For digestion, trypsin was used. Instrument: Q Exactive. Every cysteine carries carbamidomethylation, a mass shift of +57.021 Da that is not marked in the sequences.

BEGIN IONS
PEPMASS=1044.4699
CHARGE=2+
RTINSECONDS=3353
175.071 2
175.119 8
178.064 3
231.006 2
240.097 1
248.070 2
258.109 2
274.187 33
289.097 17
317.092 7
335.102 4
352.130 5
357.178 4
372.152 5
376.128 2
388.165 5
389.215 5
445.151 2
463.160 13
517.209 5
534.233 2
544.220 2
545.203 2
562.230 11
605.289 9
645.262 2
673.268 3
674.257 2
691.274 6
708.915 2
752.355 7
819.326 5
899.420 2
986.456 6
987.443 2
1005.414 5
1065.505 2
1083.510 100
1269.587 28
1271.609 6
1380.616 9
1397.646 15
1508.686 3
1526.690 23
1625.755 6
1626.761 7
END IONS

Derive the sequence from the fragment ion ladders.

The precursor m/z of 1044.4699 at charge 2+ translates to a neutral mass of 2086.925 Da.

Starting from water plus a proton (19.018), the y series reads from the C-terminus:
y1 175.119: +156.101 = R
y2 274.187: +99.068 = V
y3 389.215: +115.028 = D
y5 605.289: +216.074 = tentatively D + T, or E + S, order unknown
y6 752.355: +147.066 = F
y7 899.420: +147.065 = F
y8 986.456: +87.036 = S
y9 1083.510: +97.054 = P
y10 1269.587: +186.077 = W
y11 1397.646: +128.059 = Q
y12 1526.690: +129.044 = E
y13 1625.755: +99.065 = V
From the end of the y ladder to the whole peptide (MH+): 462.18 = a gap, left open

b series | from N-terminus | start H+ (1.007):
b2 175.071: +174.064 = a gap consistent with S + S
b3 335.102: +160.031 = C(+57.02)
b4 463.160: +128.058 = Q
b5 562.230: +99.070 = V
b6 691.274: +129.044 = E
b7 819.326: +128.052 = Q
b8 1005.414: +186.088 = W

These singly charged ions give only part of the sequence: (174.064 Da)CQVEQWPSFF(216.074 Da)DVR.

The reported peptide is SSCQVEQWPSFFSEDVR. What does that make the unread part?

The gap of 174.064 is SS, calculated 174.064.
The gap of 216.074 is SE, calculated 216.075.
The peptide's calculated mass is 2086.905 Da.

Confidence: very strong
Explained peaks: {"175.119": "y_1", "274.187": "y_2", "389.215": "y_3", "605.289": "y_5", "752.355": "y_6", "899.420": "y_7", "986.456": "y_8", "1083.510": "y_9", "1269.587": "y_10", "1397.646": "y_11", "1526.690": "y_12", "1625.755": "y_13", "175.071": "b_2", "335.102": "b_3", "463.160": "b_4", "562.230": "b_5", "691.274": "b_6", "819.326": "b_7", "1005.414": "b_8", "1065.505": "y_9-H2O", "1380.616": "y_11-NH3", "1508.686": "y_12-H2O", "317.092": "b_3-H2O", "445.151": "b_4-H2O", "544.220": "b_5-H2O", "545.203": "b_5-NH3", "534.233": "a_5", "240.097": "internal EQ-H2O", "248.070": "internal SC", "258.109": "internal EQ", "289.097": "internal CQ", "357.178": "internal QVE", "376.128": "internal SCQ", "388.165": "internal CQV", "517.209": "internal CQVE", "1626.761": "y_13 isotope"}